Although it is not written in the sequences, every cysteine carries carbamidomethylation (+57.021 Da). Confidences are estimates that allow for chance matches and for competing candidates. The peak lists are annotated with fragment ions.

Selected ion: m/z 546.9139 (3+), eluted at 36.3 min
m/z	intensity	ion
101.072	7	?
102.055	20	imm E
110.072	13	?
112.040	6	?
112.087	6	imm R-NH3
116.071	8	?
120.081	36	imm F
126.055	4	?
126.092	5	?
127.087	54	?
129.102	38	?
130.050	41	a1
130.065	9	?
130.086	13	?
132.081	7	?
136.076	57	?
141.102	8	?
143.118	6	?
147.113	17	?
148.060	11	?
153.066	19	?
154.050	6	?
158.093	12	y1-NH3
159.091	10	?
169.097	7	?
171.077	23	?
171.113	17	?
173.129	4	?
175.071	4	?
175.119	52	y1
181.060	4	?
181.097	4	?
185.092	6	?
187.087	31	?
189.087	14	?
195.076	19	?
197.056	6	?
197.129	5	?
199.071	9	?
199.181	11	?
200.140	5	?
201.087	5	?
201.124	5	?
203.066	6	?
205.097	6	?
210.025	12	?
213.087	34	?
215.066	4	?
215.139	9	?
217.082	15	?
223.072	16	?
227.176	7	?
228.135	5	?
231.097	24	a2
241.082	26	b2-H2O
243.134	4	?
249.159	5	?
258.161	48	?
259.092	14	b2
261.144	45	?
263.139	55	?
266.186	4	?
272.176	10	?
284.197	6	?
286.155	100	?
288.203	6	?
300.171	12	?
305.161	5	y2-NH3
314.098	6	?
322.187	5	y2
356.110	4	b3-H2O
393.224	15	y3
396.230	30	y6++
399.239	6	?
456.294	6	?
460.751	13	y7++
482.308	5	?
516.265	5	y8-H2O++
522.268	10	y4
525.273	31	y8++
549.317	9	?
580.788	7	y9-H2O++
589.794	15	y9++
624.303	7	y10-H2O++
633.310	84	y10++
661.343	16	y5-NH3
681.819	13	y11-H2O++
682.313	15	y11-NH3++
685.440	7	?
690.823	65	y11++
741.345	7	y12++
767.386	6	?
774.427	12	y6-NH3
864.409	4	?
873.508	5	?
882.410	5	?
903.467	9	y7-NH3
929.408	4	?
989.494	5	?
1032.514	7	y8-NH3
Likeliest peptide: [+42.0106]-DTDSEEEIREAFR
Confidence in the match: near certain
Not ruled out: nothing close
PTMs: acetylation on the N-terminus
Mass error: +1.8 ppm
Intensity explained: 39%
Bonds covered: 11 of 12
Precursor neutral mass: 1637.720 Da
Order not shown by the fragments: I8-R9

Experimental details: The sample was obtained from Homo sapiens. Recorded for this sample: material: ejaculated spermatozoa. Protein digestion was performed with trypsin. Which fragmentation method? HCD.